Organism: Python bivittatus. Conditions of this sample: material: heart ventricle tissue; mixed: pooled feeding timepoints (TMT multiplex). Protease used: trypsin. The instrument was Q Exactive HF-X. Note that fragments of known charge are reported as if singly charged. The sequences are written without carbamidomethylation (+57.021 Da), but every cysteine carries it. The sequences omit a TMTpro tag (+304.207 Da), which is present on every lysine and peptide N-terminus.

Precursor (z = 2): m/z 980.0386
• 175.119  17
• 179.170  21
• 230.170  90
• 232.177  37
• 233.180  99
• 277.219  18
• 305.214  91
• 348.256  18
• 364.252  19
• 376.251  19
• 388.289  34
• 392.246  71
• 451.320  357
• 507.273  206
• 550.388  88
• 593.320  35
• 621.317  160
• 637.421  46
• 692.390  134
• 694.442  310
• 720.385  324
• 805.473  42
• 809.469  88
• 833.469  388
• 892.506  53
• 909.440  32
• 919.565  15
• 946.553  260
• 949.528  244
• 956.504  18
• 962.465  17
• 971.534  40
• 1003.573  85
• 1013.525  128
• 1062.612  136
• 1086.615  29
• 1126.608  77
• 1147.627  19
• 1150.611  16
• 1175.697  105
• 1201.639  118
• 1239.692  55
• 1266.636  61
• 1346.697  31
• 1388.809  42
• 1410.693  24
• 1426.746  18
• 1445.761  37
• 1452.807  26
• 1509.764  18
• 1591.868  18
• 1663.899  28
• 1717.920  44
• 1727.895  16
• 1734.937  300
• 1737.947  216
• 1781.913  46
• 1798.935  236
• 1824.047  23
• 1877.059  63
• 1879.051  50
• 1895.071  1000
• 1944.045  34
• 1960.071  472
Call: SDNVLLGM[Oxidation]DGSVK
ID confidence: 99%
PTMs: oxidation on M8
Molecular formula: C71[13C]14H145N17[15N]4O28S
Calculated mass: 1958.0640 Da
Error: -0.7 ppm
Bonds covered: 12 of 12
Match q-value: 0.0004
Precursor neutral mass: 1958.063 Da
Fragment assignments: [(451.320, "y_1"), (550.388, "y_2"), (637.421, "y_3"), (694.442, "y_4"), (809.469, "y_5"), (956.504, "y_6"), (1013.525, "y_7"), (1126.608, "y_8"), (1239.692, "y_9"), (1452.807, "y_11"), (392.246, "b_1"), (507.273, "b_2"), (621.317, "b_3"), (720.385, "b_4"), (833.469, "b_5"), (946.553, "b_6"), (1003.573, "b_7"), (1150.611, "b_8"), (892.506, "y_6-CH4SO"), (949.528, "y_7-CH4SO"), (1062.612, "y_8-CH4SO"), (1175.697, "y_9-CH4SO"), (1388.809, "y_11-CH4SO"), (1086.615, "b_8-CH4SO"), (1201.639, "b_9-CH4SO"), (364.252, "a_1"), (593.320, "a_3"), (692.390, "a_4"), (805.473, "a_5"), (971.534, "precursor-NH3 2+"), (305.214, "tag ion")]